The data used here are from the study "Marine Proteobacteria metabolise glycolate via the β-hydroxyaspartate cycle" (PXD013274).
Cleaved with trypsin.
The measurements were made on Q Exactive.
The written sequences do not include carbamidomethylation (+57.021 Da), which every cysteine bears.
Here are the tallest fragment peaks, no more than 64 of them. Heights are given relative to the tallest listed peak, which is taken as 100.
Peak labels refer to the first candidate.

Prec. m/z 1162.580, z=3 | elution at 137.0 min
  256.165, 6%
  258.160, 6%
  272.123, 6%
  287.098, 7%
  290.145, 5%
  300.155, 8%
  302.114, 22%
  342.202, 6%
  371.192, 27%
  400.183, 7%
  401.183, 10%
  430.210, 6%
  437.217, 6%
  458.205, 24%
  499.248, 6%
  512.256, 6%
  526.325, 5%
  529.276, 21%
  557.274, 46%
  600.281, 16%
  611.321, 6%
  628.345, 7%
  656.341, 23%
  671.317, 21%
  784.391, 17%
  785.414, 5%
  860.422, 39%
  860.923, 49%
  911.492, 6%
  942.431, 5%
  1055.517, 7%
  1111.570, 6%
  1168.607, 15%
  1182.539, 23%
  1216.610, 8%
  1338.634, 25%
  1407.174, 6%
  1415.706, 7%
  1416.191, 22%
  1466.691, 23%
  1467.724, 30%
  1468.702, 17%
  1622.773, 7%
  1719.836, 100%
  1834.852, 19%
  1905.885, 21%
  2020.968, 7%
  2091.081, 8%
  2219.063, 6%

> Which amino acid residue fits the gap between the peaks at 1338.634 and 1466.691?
Taking the difference yields 128.057, in agreement with glutamine (Q), residue mass 128.059.

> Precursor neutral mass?
Neutral mass = 3 × (m/z − 1.00728) = 3484.718 Da.

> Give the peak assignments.
290.145  y2 +DR
437.217  y3 +F
600.281  y4 +Y
671.317  y5 +A
784.391  y6 +L
1182.539  y9 +TCH
1338.634  y11 +GV
1466.691  y12 +Q
1622.773  y14 +GV
1719.836  y15 +P
860.422  y15++
1834.852  y16 +D
1905.885  y17 +A
2219.063  y20 +EAI
1415.706  y26++
256.165  b3 +VGV
371.192  b4 +D
557.274  b5 +W
656.341  b6 +V
942.431  b9 +GND
1055.517  b10 +I
1168.607  b11 +I
1467.724  b14 +VEA
1407.174  y26-NH3++
529.276  a5
628.345  a6
272.123  int. GVD
287.098  int. GND
300.155  int. VEA
302.114  int. DW
342.202  int. DII
400.183  int. GNDI
401.183  int. VDW
458.205  int. GVDW
860.923  y15++ isotope

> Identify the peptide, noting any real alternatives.
VGVDWVGNDIIVEAIADPGVQGVTCHLAYFDR
How sure: very high, 99%

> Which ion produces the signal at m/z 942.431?
For m/z 942.431, the assignment is b9: the first 9 residues (VGVDWVGND), charge 1+.

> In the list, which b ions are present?
b3, b4, b5, b6, b9, b10, b11 and b14.

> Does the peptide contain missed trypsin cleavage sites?
The peptide contains none.